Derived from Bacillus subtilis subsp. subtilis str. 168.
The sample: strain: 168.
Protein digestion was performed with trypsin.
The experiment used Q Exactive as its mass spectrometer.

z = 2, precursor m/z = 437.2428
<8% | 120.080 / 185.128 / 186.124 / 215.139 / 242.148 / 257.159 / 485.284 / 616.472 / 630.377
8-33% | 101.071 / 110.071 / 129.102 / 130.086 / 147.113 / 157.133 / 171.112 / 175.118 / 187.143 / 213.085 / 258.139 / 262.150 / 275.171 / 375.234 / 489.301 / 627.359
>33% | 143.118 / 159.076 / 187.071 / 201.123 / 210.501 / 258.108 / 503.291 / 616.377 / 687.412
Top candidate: DAALQISR - very strong, 99%
Elemental formula: C36H64N12O13
Calculated monoisotopic mass: 872.4716 Da
Explained intensity: 59%
Backbone bonds with an ion: 6 of 7
Measured neutral mass: 872.471 Da
Residues the ladder does not order: D1-A2
Fragment annotation: 101.071 = immonium Q; 157.133 = AL-CO internal; 159.076 = a2; 175.118 = y1; 185.128 = AL internal; 187.071 = b2; 201.123 = IS internal; 242.148 = LQ internal; 258.108 = b3; 262.150 = y2; 375.234 = y3; 485.284 = y4-H2O; 503.291 = y4; 616.377 = y5; 687.412 = y6